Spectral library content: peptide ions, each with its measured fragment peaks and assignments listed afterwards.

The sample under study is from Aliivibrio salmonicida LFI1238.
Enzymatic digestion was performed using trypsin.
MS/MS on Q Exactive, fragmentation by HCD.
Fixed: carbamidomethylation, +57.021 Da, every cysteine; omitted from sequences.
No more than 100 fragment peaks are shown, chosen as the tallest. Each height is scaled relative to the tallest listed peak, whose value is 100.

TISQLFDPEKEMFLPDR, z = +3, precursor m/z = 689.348
142.123	5	?
143.118	6	?
147.113	2	?
157.097	2	?
157.134	2	?
169.133	3	?
171.113	2	?
173.129	2	internal IS-CO
175.119	20	y1
181.061	4	?
183.149	3	internal LP-CO
185.092	2	internal DP-CO
185.129	2	?
185.165	2	?
187.072	2	?
187.144	100	a2
197.129	3	b2-H2O
198.088	2	internal SQ-H2O
199.071	3	?
199.108	4	internal PE-CO
199.181	5	?
200.139	2	?
201.123	3	internal IS
211.144	2	internal LP
213.087	3	internal DP
215.139	22	b2
216.098	34	internal SQ
227.103	6	internal PE
227.175	3	?
233.165	5	internal LF-CO
240.134	4	internal EK-H2O
242.150	2	internal QL
243.135	2	?
244.093	2	?
245.077	2	?
258.145	3	internal EK
261.159	3	internal LF
263.103	2	internal FD
270.181	2	?
283.144	3	?
284.160	3	b3-H2O
301.187	2	?
302.171	2	b3
311.171	2	internal ISQ-H2O
312.155	2	?
318.145	2	?
327.166	2	?
329.182	15	internal ISQ
339.203	2	?
342.129	2	internal DPE
355.197	6	internal PEK
370.172	5	y3-NH3
376.186	4	internal LFD
387.199	22	y3
412.219	3	b4-H2O
430.229	2	b4
484.240	4	internal PEKE
500.283	10	y4
504.246	2	internal QLFD
518.267	3	y8^2
590.306	2	?
591.275	2	?
612.325	11	?
631.316	19	y10^2
647.351	13	y5
676.324	15	?
711.394	4	?
722.362	2	?
762.360	5	y12^2
775.392	4	?
778.391	12	y6
792.461	3	?
813.446	3	?
817.477	2	?
818.905	7	y13^2
821.430	3	?
858.465	4	?
874.423	3	y14-NH3^2
875.431	5	?
901.456	2	?
907.434	12	y7
922.461	5	?
926.451	17	y15^2
948.550	2	?
959.512	3	?
973.567	2	?
1023.509	3	?
1035.531	8	y8
1046.540	4	?
1048.527	2	?
1074.515	3	?
1087.514	2	?
1110.540	4	?
1164.573	3	y9
1178.604	3	?
1203.647	1	?
1261.625	26	y10
1376.651	6	y11
1523.719	4	y12
1636.809	2	y13
Certainty: 99%

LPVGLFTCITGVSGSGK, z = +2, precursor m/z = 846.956
120.081	71	imm(F)
129.066	7	?
129.102	71	y1-H2O
130.065	7	?
130.086	27	y1-NH3
136.076	64	?
141.102	7	?
143.118	15	internal GL-CO
147.113	40	y1
157.097	7	internal VG
157.134	16	?
159.076	9	internal TG
159.092	14	?
169.097	7	?
169.134	70	internal PV-CO
171.113	14	internal GL
173.128	10	?
175.119	25	?
183.113	13	?
183.149	67	a2
185.092	7	?
185.129	15	?
185.165	9	?
186.124	13	y2-H2O
187.071	7	?
187.108	10	y2-NH3
187.144	11	internal IT-CO
197.129	47	internal PV
199.108	8	?
199.181	12	?
200.139	21	?
201.123	19	?
204.134	29	y2
211.144	100	b2
212.103	9	?
213.087	8	?
213.160	7	?
215.139	17	internal IT
216.098	7	?
217.082	6	?
218.150	6	?
221.128	9	internal FT-CO
226.119	12	?
227.103	10	?
227.175	9	?
228.134	14	?
229.118	11	?
233.165	8	internal LF-CO
235.108	6	?
240.134	8	internal TGV-H2O
242.150	7	?
243.134	10	?
249.090	7	?
249.124	9	internal FT
249.160	6	?
254.150	70	internal PVG
258.145	7	internal TGV
260.197	13	?
261.160	7	internal LF
268.165	11	?
270.181	8	internal VGL
272.160	6	internal ITG
288.170	8	?
291.166	19	y3
292.202	9	b3-H2O
310.212	19	b3
318.181	10	internal GLF
339.239	51	a4
348.188	29	y4
367.234	89	b4
375.170	7	internal TCI
417.210	9	y5-H2O
435.220	74	y5
452.323	38	a5
480.318	15	b5
486.308	13	?
514.303	16	internal PVGLF
534.290	10	y6
591.310	38	y7
599.392	7	a6
627.387	6	b6
628.306	8	?
629.793	7	?
692.357	49	y8
790.412	15	y16^2
805.441	18	y9
818.426	7	?
857.431	10	?
890.398	7	?
912.517	12	?
965.471	30	y10
1003.484	23	?
1066.519	49	y11
1085.015	10	?
1141.555	6	?
1195.580	7	y12-H2O
1213.588	48	y12
1326.672	8	y13
1383.696	37	y14
1482.765	14	y15
Certainty: 99%

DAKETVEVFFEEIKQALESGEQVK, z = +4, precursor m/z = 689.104
195.113	6	?
200.103	6	internal QA
200.139	8	internal AK
201.123	11	internal TV
215.139	13	internal EI-CO
219.149	7	?
228.134	8	internal QV
229.118	12	internal VE
240.098	8	internal EQ-H2O
240.134	7	?
241.082	8	internal EE-H2O
242.186	13	internal IK
243.134	10	internal EI
246.181	20	y2
249.123	19	internal FE-CO
257.160	6	internal KQ
258.108	13	internal EQ
259.092	21	internal EE
267.149	34	internal FF-CO
274.103	11	internal ESG
277.118	34	internal FE
295.144	17	internal FF
297.156	7	b3-H2O
311.171	6	?
312.156	8	internal ETV-H2O
315.130	16	internal GEQ
315.166	10	b3
324.172	7	y6^2
328.198	8	internal KQA
330.165	7	internal ETV
356.229	11	y3-H2O
357.213	18	y3-NH3
372.176	7	internal EEI
374.240	15	y3
385.135	7	?
387.187	13	b7^2
397.135	6	?
402.162	18	internal SGEQ
406.160	36	internal FEE
414.235	7	?
424.188	9	internal FFE
426.198	12	b4-H2O
436.721	8	b8^2
441.282	14	internal IKQA
444.208	19	b4
458.262	6	internal KETV
459.209	6	internal ETVE
501.231	8	?
503.282	10	y4
519.244	10	internal FEEI
525.268	8	?
527.246	10	b5-H2O
543.277	9	y5-NH3
545.256	20	b5
553.229	13	internal FFEE
560.304	46	y5
570.327	11	?
587.304	12	?
608.831	15	y11^2
626.314	18	b6-H2O
628.330	7	?
644.325	27	b6
647.336	100	y6
665.372	10	y12^2
665.873	11	y12^2 iso1
666.313	7	?
686.373	13	?
699.369	7	?
720.889	9	y13-H2O^2
721.389	10	y13-H2O^2 iso1
729.893	10	y13^2
737.346	9	?
755.356	21	b7-H2O
758.366	26	y7-H2O
773.367	66	b7
775.387	11	?
776.378	90	y7
785.407	12	y14-H2O^2
794.413	26	y14^2
846.436	10	?
854.426	20	b8-H2O
859.444	7	?
867.949	32	y15^2
872.436	61	b8
889.462	33	y8
897.452	8	b15^2
922.468	8	?
932.970	8	b16^2
941.484	21	y16^2
960.500	36	y9
993.506	8	?
1001.492	6	b9-H2O
1019.503	25	b9
1070.546	9	y10-H2O
1071.536	20	y10-NH3
1088.559	32	y10
1216.654	18	y11
1424.655	9	b12
1537.738	7	b13
1538.742	7	b13 iso1
Certainty: 99%

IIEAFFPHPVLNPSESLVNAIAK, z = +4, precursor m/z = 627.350
173.092	6	internal EA-CO
173.128	13	?
175.119	5	?
183.077	3	internal EA-H2O
183.113	3	?
185.092	7	internal PS
185.128	8	internal AI
185.165	27	internal VL-CO
186.087	7	internal NA
191.118	4	internal AF-CO
197.128	6	internal PV
199.071	5	internal SE-H2O
199.180	100	a2
200.139	15	y2-H2O
201.087	9	internal EA
201.123	27	y2-NH3
207.124	7	internal PH-CO
212.103	3	internal NP
213.160	11	internal VL
214.119	11	internal VN
215.139	8	internal IE-CO
217.082	3	internal SE
218.150	23	y2
219.113	4	internal AF
227.175	43	b2
228.134	5	internal LN
229.118	9	?
235.107	27	?
235.119	16	internal PH
243.134	12	internal IE
244.093	5	?
251.121	3	?
256.165	5	internal AIA
260.197	6	?
263.102	12	?
267.148	4	?
272.124	4	?
281.124	3	?
285.156	22	internal VNA
286.139	7	?
296.124	7	internal PSE-H2O
299.171	9	internal NAI
312.155	3	?
314.135	5	internal PSE
314.171	8	internal IEA
328.186	7	?
330.145	4	internal EAF-H2O
331.234	13	y3
334.139	7	?
342.202	3	?
348.155	8	internal EAF
353.217	3	?
356.217	12	b3
370.209	5	internal NAIA
370.243	4	?
383.156	8	?
398.240	8	internal LVNA
401.167	3	internal PSES
402.271	13	y4
424.255	8	internal PVLN
427.255	7	b4
431.241	4	internal PHPV
461.239	4	internal IEAF
462.271	8	?
467.262	4	?
485.272	8	?
499.289	4	y5-NH3
516.314	23	y5
544.324	5	internal PHPVL
564.817	5	y11^2
574.326	3	b5
596.305	4	?
615.382	55	y6
658.366	15	internal PHPVLN
699.266	5	?
711.325	3	?
721.393	4	b6
728.466	11	y7
729.333	5	?
749.457	3	?
805.436	8	?
812.351	4	?
815.498	28	y8
854.308	5	?
907.443	4	?
925.448	6	?
926.535	4	y9-H2O
944.541	20	y9
952.503	8	?
1020.533	5	?
1023.540	11	?
1024.416	5	?
1031.574	5	y10
1038.542	9	?
1040.455	13	?
1134.572	8	?
1152.583	23	?
1265.674	4	?
1318.654	4	?
1378.751	6	b12
Certainty: 99%